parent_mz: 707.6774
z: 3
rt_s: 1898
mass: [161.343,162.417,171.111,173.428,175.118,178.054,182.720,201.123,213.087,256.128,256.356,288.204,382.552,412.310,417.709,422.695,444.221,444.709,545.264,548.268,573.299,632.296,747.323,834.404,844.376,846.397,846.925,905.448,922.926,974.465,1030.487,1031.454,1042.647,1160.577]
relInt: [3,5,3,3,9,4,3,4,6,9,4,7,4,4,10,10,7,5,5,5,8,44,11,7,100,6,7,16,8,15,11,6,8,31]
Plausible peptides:
1. SLRTDFNASVSVPDSSGPER, probability 0.85
2. ALRTDYNASVSVPDSSGPER, probability 0.15
Molecular formula: C88H141N27O34
Precursor error: -1.4 ppm
Intensity explained: 77%
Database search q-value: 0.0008
Stretches of unproven order: S1-L2, R3-D5, F6-N7, S9-V10, S11-V12, S16-E19
Ion assignments (top candidate):
175.118	y1
545.264	y5
632.296	y6
747.323	y7
844.376	y8
422.695	y8++
1030.487	y10
201.123	b2
573.299	b5
834.404	b7
417.709	b7++
905.448	b8
444.221	b8-H2O++
444.709	b8-NH3++
974.465	b9-H2O
1160.577	b11-H2O
213.087	internal-PD

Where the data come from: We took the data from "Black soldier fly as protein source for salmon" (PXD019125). Sample from Salmo salar. Recorded for this sample: material: skin mucus; time: 7 weeks of feeding. Digestion was done with trypsin. For these measurements the instrument was Q Exactive and fragmentation was done by HCD.